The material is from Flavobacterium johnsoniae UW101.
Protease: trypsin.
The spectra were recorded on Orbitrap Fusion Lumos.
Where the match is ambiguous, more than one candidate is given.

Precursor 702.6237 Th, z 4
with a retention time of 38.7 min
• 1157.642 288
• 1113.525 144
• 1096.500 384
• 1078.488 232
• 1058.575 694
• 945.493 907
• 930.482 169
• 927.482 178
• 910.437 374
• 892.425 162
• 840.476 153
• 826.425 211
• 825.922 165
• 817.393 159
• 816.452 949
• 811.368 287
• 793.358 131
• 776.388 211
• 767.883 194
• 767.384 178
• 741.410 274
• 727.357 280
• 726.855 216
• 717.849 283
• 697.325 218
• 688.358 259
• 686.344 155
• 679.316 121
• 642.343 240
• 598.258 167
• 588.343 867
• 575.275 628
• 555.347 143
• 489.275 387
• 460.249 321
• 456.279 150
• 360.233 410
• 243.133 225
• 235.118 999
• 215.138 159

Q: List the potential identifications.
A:
- HPSEFVNVGEKLDVVVLELDVEGRK 99%

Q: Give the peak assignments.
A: 215.138 (int(LE-CO)), 235.118 (b2), 243.133 (int(LE)), 360.233 (y3), 456.279 (int(KLDV)), 460.249 (int(FVNV)), 489.275 (y4), 588.343 (y5), 598.258 (b5), 679.316 (b6-H2O), 686.344 (y6-NH3), 697.325 (b6), 717.849 (b13-H2O(2+)), 726.855 (b13(2+)), 727.357 (b13(2+) iso1), 767.384 (b14-H2O(2+)), 767.883 (b14-H2O(2+) iso1), 776.388 (b14(2+)), 793.358 (b7-H2O), 811.368 (b7), 816.452 (y7), 825.922 (b15(2+)), 826.425 (b15(2+) iso1), 892.425 (b8-H2O), 910.437 (b8), 927.482 (y8-H2O), 945.493 (y8), 1058.575 (y9), 1078.488 (b10-H2O), 1096.500 (b10), 1157.642 (y10)

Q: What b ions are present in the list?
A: b2, b5, b6, b7, b8, b10, b13, b14 and b15.